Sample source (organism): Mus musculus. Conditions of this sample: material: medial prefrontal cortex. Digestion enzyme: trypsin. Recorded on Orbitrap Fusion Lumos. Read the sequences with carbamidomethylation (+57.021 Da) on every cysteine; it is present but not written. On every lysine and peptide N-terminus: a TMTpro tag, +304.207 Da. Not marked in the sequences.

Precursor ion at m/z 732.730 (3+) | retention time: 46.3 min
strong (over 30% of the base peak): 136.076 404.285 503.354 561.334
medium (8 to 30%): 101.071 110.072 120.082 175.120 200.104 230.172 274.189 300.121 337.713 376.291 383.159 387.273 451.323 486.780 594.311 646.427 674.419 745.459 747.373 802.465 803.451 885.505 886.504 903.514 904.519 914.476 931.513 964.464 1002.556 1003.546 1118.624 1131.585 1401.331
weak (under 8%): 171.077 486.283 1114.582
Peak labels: 175.120 (y1), 274.189 (y2), 387.273 (y3), 803.451 (y7), 931.513 (y8), 1002.556 (y9), 404.285 (b1), 503.354 (b2), 802.465 (b5), 903.514 (b6), 914.476 (y8-NH3), 885.505 (b6-H2O), 376.291 (a1), 200.104 (int. QA), 300.121 (int. PSD), 101.071 (Q immonium), 136.076 (Y immonium), 886.504 (b6-H2O isotope), 904.519 (b6 isotope)
Sequence: VVPSDTYQAQAMVDIVR
Certainty: very strong, 99%
Alternative assignments: none found
Molecular formula: C90[13C]7H159N23[15N]2O30S
Monoisotopic mass: 2195.1581 Da
Explained intensity: 61%
From protein: Metabotropic glutamate receptor 4 (Grm4, Q68EF4)
Taxon: Mus musculus
Neutral mass: 2195.168 Da
Residues the ladder does not order: P3-D5, Y7-Q8, A11-D14